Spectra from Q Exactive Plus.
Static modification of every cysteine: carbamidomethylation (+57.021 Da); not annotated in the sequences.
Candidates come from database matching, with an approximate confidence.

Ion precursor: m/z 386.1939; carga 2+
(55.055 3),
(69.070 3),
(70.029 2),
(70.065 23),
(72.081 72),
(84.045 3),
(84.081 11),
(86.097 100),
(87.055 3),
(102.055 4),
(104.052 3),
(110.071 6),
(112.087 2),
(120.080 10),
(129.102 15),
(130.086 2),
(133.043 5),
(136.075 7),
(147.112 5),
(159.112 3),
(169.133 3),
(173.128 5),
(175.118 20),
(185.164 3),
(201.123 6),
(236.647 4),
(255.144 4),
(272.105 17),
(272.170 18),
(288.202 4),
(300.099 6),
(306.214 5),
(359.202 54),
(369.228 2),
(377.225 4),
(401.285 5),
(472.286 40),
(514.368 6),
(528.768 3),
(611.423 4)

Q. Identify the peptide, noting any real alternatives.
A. M[Oxidation]APPSPR (very strong)

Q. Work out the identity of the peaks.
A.
y1 175.12
y2 272.17
y3 359.20
y2-17 255.14
imm P 70.07
imm M 104.05
imm R-17 112.09

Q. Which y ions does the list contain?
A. y1, y2 and y3.

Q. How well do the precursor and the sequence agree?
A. With a calculated m/z of 386.1945, the error comes to -1.6 ppm.